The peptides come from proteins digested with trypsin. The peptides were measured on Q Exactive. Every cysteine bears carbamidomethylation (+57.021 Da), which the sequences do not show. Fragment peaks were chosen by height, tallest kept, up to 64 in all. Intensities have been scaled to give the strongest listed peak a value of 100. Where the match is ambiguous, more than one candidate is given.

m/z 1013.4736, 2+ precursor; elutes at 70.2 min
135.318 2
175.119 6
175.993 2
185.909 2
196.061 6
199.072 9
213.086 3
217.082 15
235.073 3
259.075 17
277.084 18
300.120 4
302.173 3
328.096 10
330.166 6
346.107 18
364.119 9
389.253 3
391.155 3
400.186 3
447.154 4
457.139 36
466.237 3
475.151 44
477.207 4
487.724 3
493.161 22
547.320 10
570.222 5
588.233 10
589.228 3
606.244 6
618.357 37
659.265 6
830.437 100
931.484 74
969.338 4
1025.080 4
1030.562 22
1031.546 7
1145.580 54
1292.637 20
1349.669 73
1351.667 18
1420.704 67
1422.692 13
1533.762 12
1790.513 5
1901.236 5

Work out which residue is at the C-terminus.
Arginine (R)

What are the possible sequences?
EM[Oxidation]SEIAGFDVTPDAGTTLR
Confidence: 0.99
Other candidates: none

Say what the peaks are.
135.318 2 n/a
175.119 6 y1
175.993 2 n/a
185.909 2 n/a
196.061 6 n/a
199.072 9 int(SE-H2O)
213.086 3 b2-CH4SO
217.082 15 int(SE)
235.073 3 int(M[Oxidation]S)
259.075 17 b2-H2O
277.084 18 b2
300.120 4 b3-CH4SO
302.173 3 n/a
328.096 10 n/a
330.166 6 int(SEI)
346.107 18 b3-H2O
364.119 9 b3
389.253 3 y3
391.155 3 n/a
400.186 3 n/a
447.154 4 n/a
457.139 36 n/a
466.237 3 n/a
475.151 44 b4-H2O
477.207 4 n/a
487.724 3 n/a
493.161 22 b4
547.320 10 y5
570.222 5 n/a
588.233 10 b5-H2O
589.228 3 n/a
606.244 6 b5
618.357 37 y6
659.265 6 b6-H2O
830.437 100 y8
931.484 74 y9
969.338 4 n/a
1025.080 4 n/a
1030.562 22 y10
1031.546 7 n/a
1145.580 54 y11
1292.637 20 y12
1349.669 73 y13
1351.667 18 n/a
1420.704 67 y14
1422.692 13 n/a
1533.762 12 n/a
1790.513 5 n/a
1901.236 5 n/a

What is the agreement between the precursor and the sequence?
Taking 1013.4753 as the calculated m/z, the error equals -1.7 ppm.

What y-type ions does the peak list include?
y1, y3, y5, y6, y8, y9, y10, y11, y12, y13 and y14.

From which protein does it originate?
Dynein heavy chain at 62B (Dhc62B, Q7KVA7), residues 800 to 818.

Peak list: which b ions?
b2, b3, b4 and b5.